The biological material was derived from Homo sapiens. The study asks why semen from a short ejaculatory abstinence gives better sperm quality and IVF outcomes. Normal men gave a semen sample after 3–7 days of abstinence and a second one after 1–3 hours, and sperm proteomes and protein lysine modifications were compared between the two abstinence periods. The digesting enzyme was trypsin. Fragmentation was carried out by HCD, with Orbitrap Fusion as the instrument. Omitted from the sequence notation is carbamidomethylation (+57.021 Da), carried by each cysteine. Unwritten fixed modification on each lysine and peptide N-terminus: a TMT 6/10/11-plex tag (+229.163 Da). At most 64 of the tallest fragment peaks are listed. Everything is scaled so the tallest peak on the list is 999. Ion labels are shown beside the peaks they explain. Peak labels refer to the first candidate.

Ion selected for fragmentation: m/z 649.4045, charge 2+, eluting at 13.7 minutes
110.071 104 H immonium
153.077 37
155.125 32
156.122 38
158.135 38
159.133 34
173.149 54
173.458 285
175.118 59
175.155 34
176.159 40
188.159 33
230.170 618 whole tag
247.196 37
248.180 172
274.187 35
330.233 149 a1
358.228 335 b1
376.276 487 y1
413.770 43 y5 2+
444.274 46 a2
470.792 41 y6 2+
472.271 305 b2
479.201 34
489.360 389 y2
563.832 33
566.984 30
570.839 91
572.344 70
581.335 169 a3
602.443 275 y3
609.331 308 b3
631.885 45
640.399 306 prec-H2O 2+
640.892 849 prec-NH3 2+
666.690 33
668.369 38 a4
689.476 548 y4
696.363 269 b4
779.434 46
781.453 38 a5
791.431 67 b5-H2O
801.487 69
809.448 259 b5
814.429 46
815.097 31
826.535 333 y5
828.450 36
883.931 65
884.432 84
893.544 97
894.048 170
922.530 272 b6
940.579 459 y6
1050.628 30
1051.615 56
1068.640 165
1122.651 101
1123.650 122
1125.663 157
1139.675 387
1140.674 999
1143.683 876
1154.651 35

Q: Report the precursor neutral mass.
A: Evaluating 2 × (m/z − 1.00728) gives 1296.794 Da.

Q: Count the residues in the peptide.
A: 7 residues long.

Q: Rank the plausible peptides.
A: QNHSILK [confident]

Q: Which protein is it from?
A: BAG family molecular chaperone regulator 5 (BAG5, Q9UL15), residues 272 to 278.

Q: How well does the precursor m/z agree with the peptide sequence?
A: Calculated m/z 649.4033 implies an error of +1.9 ppm.

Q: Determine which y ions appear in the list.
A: y1, y2, y3, y4, y5 and y6.